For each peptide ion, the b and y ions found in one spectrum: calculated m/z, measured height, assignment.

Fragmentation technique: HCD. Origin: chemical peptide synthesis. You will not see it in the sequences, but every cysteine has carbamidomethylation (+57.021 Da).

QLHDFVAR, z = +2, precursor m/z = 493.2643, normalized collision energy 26
372.693: 100 (y6++);
744.379: 75 (y6+);
607.320: 56 (y5+);
492.293: 39 (y4+);
175.119: 11 (y1+);
429.235: 11 (y7++);
246.156: 9 (y2+);
345.224: 9 (y3+);
379.209: 7 (b3+);
242.150: 6 (b2+);
857.463: 3 (y7+);
494.236: 1 (b4+);
740.373: 1 (b6+);
811.410: 1 (b7+);
641.304: 1 (b5+)

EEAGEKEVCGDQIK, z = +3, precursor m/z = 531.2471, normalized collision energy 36
720.334: 100 (y6+);
560.304: 82 (y5+);
819.403: 52 (y7+);
948.445: 44 (y8+);
147.113: 34 (y1+);
538.774: 29 (y9++);
667.324: 28 (y12++);
631.806: 25 (y11++);
260.197: 23 (y2+);
388.255: 21 (y3+);
259.092: 16 (b2+);
503.282: 12 (y4+);
360.671: 10 (y6++);
1076.541: 9 (y9+);
603.295: 6 (y10++);
773.331: 1 (b7+);
545.229: 1 (b10++);
330.130: 1 (b3+)

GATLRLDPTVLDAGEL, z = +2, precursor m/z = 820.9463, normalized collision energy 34
727.410: 100 (b7+);
1024.579: 47 (b10+);
925.510: 33 (b9+);
1252.690: 31 (b12+);
512.793: 18 (b10++);
1137.663: 16 (b11+);
499.299: 15 (b5+);
463.259: 11 (b9++);
129.066: 10 (b2+);
132.102: 9 (y1+);
1380.748: 9 (b14+);
230.114: 8 (b3+);
612.383: 7 (b6+);
626.848: 7 (b12++);
1323.727: 6 (b13+);
318.166: 5 (y3+);
569.335: 5 (b11++);
261.145: 5 (y2+);
389.203: 5 (y4+);
824.462: 3 (b8+);
617.314: 3 (y6+);
412.735: 2 (b8++);
662.367: 2 (b13++);
343.198: 2 (b4+);
1509.791: 2 (b15+);
914.483: 1 (y9+);
504.230: 1 (y5+);
690.878: 1 (b14++);
755.399: 1 (b15++);
1298.695: 1 (y12+);
1411.779: 1 (y13+)

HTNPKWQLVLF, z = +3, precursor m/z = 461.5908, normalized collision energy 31
166.086: 100 (y1+);
279.170: 39 (y2+);
503.267: 38 (b8++);
239.114: 25 (b2+);
446.725: 24 (b7++);
353.157: 18 (b3+);
552.801: 15 (b9++);
578.305: 10 (b5+);
892.442: 6 (b7+);
1005.526: 5 (b8+);
382.696: 4 (b6++);
450.210: 4 (b4+);
764.384: 4 (b6+);
289.656: 1 (b5++)

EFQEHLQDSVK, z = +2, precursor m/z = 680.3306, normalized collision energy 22
542.275: 100 (y9++);
1027.448: 89 (b8+);
615.809: 88 (y10++);
333.213: 79 (y3+);
826.442: 77 (y7+);
955.484: 56 (y8+);
147.113: 47 (y1+);
689.383: 45 (y6+);
405.177: 38 (b3+);
576.299: 36 (y5+);
1213.548: 36 (b10+);
448.240: 32 (y4+);
1083.543: 19 (y9+);
1114.480: 17 (b9+);
912.421: 15 (b7+);
607.278: 12 (b10++);
534.219: 11 (b4+)

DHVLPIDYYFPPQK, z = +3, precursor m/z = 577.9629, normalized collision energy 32
469.277: 100 (y4+);
465.246: 52 (b4+);
616.345: 40 (y5+);
352.162: 39 (b3+);
790.409: 33 (b7+);
953.473: 21 (b8+);
372.224: 21 (y3+);
779.409: 17 (y6+);
562.298: 14 (b5+);
253.093: 14 (b2+);
942.472: 7 (y7+);
147.113: 7 (y1+);
1057.499: 7 (y8+);
675.382: 6 (b6+);
1116.536: 6 (b9+);
235.142: 5 (y4++);
281.653: 3 (b5++);
308.676: 3 (y5++);
275.171: 2 (y2+);
395.708: 2 (b7++);
477.240: 1 (b8++);
680.832: 1 (b11++);
390.208: 1 (y6++);
1263.604: 1 (b10+);
558.772: 1 (b9++);
233.126: 1 (b4++)

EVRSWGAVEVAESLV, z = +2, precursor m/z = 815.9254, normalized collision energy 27
557.288: 100 (b10++);
231.170: 75 (y2+);
1113.569: 63 (b10+);
507.754: 62 (b9++);
229.118: 51 (b2+);
1400.680: 49 (b13+);
1014.500: 46 (b9+);
700.844: 45 (b13++);
592.807: 43 (b11++);
885.458: 41 (b8+);
657.328: 40 (b12++);
1184.606: 38 (b11+)

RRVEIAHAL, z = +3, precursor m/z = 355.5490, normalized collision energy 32
363.224: 100 (b6++);
271.164: 42 (b4++);
431.754: 37 (b7++);
327.706: 23 (b5++);
725.442: 19 (b6+);
132.102: 18 (y1+);
203.139: 9 (y2+);
654.405: 6 (b5+);
541.320: 3 (b4+);
467.272: 3 (b8++);
157.108: 2 (b2++);
411.235: 2 (y4+);
340.198: 1 (y3+);
412.278: 1 (b3+);
313.210: 1 (b2+);
206.643: 1 (b3++)

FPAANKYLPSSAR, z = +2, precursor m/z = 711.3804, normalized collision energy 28
637.846: 100 (y12++);
793.420: 83 (y7+);
517.273: 64 (y5+);
1035.558: 42 (y9+);
630.357: 40 (y6+);
629.341: 36 (b6+);
1177.632: 33 (y11+);
921.515: 27 (y8+);
1106.595: 24 (y10+);
245.128: 23 (b2+);
387.203: 20 (b4+);
589.320: 20 (y11++);
316.166: 19 (b3+);
905.488: 19 (b8+);
553.801: 16 (y10++);
518.283: 16 (y9++);
501.246: 14 (b5+);
175.119: 9 (y1+);
792.404: 9 (b7+);
1247.642: 4 (b12+);
420.220: 3 (y4+);
545.290: 3 (b10++);
1089.573: 2 (b10+)

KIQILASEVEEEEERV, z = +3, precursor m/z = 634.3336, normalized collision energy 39
919.400: 100 (y7+);
790.358: 92 (y6+);
532.273: 68 (y4+);
661.315: 68 (y5+);
403.230: 65 (y3+);
883.525: 57 (b8+);
274.187: 54 (y2+);
118.086: 36 (y1+);
483.329: 35 (b4+);
667.450: 29 (b6+);
1018.469: 28 (y8+);
596.413: 24 (b5+);
754.482: 24 (b7+);
370.245: 14 (b3+);
242.186: 13 (b2+)

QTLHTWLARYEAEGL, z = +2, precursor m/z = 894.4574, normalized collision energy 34
1308.658: 100 (y11+);
1207.611: 76 (y10+);
1021.531: 47 (y9+);
1445.717: 44 (y12+);
908.447: 36 (y8+);
230.114: 27 (b2+);
837.410: 15 (y7+);
132.102: 11 (y1+);
343.198: 11 (b3+);
480.257: 10 (b4+);
1558.801: 10 (y13+);
723.362: 9 (y12++);
189.123: 8 (y2+);
581.304: 7 (b5+);
828.910: 7 (b14++)

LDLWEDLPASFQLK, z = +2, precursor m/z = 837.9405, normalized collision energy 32
790.446: 100 (y7+);
1147.599: 39 (y10+);
1018.557: 33 (y9+);
229.118: 24 (b2+);
903.530: 22 (y8+);
342.202: 21 (b3+);
1333.679: 16 (y11+);
622.356: 13 (y5+);
528.282: 11 (b4+);
535.324: 10 (y4+);
388.255: 9 (y3+);
657.324: 7 (b5+);
693.393: 5 (y6+);
260.197: 5 (y2+);
147.113: 4 (y1+);
885.435: 2 (b7+);
1446.763: 2 (y12+);
1561.790: 1 (y13+);
395.727: 1 (y7++)